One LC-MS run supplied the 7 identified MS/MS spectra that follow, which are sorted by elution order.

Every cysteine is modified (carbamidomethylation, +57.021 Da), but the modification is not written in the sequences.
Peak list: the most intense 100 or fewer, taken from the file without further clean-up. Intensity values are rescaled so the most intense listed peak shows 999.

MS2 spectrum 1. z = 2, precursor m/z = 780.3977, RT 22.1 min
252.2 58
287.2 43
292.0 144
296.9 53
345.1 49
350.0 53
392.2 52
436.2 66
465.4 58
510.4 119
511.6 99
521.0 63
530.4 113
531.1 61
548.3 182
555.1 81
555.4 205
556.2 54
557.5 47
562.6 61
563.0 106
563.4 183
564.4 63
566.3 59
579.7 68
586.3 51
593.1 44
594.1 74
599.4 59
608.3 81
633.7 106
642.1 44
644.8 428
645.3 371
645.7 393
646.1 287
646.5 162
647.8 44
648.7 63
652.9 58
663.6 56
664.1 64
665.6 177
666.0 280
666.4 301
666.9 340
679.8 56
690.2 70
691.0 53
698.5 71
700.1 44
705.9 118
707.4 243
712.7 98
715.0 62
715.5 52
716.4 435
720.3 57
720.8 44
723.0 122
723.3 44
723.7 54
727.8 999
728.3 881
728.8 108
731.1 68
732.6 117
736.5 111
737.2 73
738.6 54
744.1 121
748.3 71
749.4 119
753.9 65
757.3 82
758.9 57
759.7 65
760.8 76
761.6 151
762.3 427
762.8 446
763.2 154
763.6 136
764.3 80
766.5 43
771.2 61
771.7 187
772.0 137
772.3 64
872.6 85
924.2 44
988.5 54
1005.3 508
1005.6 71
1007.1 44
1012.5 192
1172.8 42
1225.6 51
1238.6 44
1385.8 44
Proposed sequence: KLGGAKPNMDENASK [secure, 99%]
PTMs: none; Matched intensity: 21%
What each peak is: y5 at 548.3, y9 at 1005.3, y14++ at 716.4, b6 at 555.4, b8 at 766.5, b10 at 1012.5, y3-H2O at 287.2, y5-H2O at 530.4, y6-H2O at 645.3, b8-H2O at 748.3, b8-NH3 at 749.4, b12-NH3 at 1238.6, b14++ or y14-H2O++ at 707.4, parent-H2O++ at 771.7, b6 M+1 at 556.2

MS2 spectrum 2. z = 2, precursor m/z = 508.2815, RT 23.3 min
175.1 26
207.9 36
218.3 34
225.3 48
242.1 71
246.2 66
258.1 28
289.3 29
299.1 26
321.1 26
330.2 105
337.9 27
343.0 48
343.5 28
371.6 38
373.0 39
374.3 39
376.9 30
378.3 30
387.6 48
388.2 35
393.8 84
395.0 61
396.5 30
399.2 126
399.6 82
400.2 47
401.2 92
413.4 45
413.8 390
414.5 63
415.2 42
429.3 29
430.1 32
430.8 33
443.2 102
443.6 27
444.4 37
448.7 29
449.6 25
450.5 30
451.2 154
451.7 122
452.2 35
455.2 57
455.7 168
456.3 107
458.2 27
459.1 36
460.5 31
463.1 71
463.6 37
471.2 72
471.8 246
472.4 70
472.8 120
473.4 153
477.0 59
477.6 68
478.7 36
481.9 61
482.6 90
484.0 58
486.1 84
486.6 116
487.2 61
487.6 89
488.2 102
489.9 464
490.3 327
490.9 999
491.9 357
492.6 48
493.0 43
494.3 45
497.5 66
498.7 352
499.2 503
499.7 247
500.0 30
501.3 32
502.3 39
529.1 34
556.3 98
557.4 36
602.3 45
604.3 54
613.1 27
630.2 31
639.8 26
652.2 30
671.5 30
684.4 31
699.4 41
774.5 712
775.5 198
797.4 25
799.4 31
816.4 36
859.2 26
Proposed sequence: LQGDDIKAR [secure, 99%]
PTMs: none; Matched intensity: 19%
What each peak is: y1 at 175.1, y2 at 246.2, y3 at 374.3, y5 at 602.3, y7 at 774.5, y8++ at 451.7, b2 at 242.1, b3 at 299.1, y6-H2O at 699.4, parent-H2O++ at 499.2, y7 M+1 at 775.5

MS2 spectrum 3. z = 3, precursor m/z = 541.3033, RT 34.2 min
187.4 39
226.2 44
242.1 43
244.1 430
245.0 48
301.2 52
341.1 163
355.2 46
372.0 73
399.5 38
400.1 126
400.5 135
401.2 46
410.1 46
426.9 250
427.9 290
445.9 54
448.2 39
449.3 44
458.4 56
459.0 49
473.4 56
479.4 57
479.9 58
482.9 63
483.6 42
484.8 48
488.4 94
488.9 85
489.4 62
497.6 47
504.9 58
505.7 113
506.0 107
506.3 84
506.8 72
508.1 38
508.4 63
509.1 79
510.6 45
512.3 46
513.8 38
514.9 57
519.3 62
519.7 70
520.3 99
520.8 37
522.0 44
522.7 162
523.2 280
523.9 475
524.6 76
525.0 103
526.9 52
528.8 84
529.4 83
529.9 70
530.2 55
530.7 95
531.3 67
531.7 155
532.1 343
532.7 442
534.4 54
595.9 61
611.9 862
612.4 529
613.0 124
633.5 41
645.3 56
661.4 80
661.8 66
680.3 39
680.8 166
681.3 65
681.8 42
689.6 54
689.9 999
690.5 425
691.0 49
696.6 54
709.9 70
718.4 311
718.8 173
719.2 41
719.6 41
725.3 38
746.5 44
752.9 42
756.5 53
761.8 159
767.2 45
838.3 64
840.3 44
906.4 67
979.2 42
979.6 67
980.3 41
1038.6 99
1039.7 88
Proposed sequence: VSNVPSNQLVPKDPK [secure, 99%]
PTMs: none; Matched intensity: 28%
What each peak is: y2 at 244.1, y11++ at 611.9, y13++ at 718.4, y14++ at 761.8, b3 at 301.2, b4 at 400.1, b13++ at 689.9, b13-H2O++ at 680.8, y9++ or b10++ at 520.3, y9 or b10 at 1038.6

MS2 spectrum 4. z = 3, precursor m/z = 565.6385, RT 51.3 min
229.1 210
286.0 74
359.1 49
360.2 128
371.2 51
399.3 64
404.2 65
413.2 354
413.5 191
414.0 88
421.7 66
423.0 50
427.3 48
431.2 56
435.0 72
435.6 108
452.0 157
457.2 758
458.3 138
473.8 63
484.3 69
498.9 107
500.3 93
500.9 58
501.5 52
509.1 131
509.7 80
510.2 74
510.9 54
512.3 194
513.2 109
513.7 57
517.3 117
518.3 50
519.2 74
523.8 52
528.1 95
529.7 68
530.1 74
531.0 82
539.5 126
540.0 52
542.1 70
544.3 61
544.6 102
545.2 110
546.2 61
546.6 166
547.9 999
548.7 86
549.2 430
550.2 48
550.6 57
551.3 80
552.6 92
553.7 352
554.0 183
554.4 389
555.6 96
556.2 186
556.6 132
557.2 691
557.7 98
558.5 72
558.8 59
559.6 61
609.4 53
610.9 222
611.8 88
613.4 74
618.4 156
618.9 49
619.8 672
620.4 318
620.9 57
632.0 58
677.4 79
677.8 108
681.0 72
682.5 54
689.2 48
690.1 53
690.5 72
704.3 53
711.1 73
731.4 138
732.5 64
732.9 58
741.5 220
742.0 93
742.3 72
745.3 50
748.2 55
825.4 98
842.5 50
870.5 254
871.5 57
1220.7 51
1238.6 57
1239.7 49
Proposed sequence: NGSTLHLFPSALPGGAR [probable, 90%]
PTMs: none; Matched intensity: 28%
What each peak is: y5 at 457.2, y9 at 825.4, y9++ at 413.2, b8 at 870.5, b8++ at 435.6, b9++ at 484.3, b10++ at 528.1, b12 at 1238.6, b12++ at 619.8, b11-H2O++ at 554.4, b12-H2O++ at 610.9, y2-NH3 or y5++ at 229.1, y4 or b4 at 360.2, y5 M+1 at 458.3, b8 M+1 at 871.5, b12 M+1 at 1239.7

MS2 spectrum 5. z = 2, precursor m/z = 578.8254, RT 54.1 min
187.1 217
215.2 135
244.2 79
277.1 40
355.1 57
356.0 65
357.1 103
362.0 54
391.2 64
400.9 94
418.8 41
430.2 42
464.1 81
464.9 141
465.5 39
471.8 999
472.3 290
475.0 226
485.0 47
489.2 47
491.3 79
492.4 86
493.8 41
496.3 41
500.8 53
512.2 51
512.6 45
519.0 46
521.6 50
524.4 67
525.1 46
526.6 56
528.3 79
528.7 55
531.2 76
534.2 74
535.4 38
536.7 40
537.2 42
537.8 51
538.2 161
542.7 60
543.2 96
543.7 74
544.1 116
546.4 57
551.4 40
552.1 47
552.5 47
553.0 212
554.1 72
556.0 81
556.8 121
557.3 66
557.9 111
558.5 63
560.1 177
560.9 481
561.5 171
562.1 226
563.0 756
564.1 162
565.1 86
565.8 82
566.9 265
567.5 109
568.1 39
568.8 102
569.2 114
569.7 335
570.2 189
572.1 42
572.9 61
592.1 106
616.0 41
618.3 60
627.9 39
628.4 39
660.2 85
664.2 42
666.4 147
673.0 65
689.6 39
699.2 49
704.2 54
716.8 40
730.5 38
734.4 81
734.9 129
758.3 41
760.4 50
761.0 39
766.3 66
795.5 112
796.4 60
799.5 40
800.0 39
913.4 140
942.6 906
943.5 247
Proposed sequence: TIFEKFFPK [secure, 99%]
PTMs: none; Matched intensity: 32%
What each peak is: y2 at 244.2, y3 at 391.2, y4 at 538.2, y5 at 666.4, y6 at 795.5, y7 at 942.6, y7++ at 471.8, b2 at 215.2, b4 at 491.3, b6 at 766.3, b7 at 913.4, a2 at 187.1, parent-H2O++ at 569.7, y6 M+1 at 796.4, y7 M+1 at 943.5

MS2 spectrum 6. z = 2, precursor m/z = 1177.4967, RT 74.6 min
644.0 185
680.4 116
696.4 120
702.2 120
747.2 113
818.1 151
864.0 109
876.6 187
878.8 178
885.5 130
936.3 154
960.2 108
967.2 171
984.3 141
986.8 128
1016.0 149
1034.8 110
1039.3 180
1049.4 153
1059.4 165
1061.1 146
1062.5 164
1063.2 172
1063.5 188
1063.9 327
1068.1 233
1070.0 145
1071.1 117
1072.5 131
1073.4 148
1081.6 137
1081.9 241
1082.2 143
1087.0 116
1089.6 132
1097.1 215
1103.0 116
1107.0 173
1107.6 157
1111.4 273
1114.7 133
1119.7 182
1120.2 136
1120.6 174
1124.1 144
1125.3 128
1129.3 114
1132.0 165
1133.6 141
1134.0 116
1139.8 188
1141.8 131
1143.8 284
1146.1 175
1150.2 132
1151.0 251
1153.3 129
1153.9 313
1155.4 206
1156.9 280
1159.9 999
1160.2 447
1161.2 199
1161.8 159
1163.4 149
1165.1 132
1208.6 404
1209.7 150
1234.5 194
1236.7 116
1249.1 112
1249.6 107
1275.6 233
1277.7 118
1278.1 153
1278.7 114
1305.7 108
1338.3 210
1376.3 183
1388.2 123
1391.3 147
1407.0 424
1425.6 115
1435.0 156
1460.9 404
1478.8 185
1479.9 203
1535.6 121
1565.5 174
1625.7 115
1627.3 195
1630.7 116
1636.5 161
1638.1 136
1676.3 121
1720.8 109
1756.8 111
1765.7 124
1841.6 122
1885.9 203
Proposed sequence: AAVEEGGSSFNDLNSFMEEFSS [probable, 90%]
PTMs: none; Matched intensity: 8%
What each peak is: y11 at 1305.7, b11 at 1049.4, b13 at 1277.7, b15 at 1478.8, b16 at 1625.7, b17 at 1756.8, b18 at 1885.9, y9-H2O at 1059.4, b15 M+1 at 1479.9

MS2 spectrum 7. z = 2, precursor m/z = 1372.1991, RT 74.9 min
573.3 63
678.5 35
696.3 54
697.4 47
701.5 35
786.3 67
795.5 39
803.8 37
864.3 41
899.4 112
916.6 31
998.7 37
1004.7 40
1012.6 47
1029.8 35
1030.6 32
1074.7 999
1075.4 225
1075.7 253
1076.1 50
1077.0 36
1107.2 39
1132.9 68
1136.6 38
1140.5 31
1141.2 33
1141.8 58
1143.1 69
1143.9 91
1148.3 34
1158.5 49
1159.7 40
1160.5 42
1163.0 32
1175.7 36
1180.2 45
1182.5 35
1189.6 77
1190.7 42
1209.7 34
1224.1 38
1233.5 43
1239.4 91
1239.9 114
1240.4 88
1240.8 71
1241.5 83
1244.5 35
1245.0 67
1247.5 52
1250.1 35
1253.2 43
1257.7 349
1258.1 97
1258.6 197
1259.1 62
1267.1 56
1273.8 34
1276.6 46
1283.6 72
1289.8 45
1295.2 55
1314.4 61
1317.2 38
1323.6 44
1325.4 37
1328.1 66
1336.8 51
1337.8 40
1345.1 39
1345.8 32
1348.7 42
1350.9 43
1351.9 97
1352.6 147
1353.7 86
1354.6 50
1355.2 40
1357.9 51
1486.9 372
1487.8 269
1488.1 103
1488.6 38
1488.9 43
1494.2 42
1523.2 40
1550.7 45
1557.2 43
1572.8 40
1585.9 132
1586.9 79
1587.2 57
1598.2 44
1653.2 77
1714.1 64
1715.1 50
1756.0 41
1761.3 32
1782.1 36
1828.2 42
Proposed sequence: SFDLPDELLQVLPSDPFEQLDVAR [probable, 90%]
PTMs: none; Matched intensity: 34%
What each peak is: y6 at 701.5, y9 at 1074.7, y10 at 1189.6, y11 at 1276.6, y13 at 1486.9, y14 at 1585.9, b9 at 1030.6, b11 at 1257.7, b8-H2O at 899.4, b9-H2O at 1012.6, y10 M+1 at 1190.7, y13 M+1 at 1487.8, y14 M+1 at 1586.9

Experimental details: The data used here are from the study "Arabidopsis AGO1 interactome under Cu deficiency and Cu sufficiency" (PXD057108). Sample from Arabidopsis thaliana. The sample: strain: Col-0; material: seedlings; time: 12 days growth; extract: Strep-Tactin affinity purification of TST-AGO1 complexes. Digestion enzyme: trypsin. The instrument was Orbitrap Fusion, and the fragmentation method was CID. Low-resolution MS/MS; allow 0.5 m/z on fragment masses.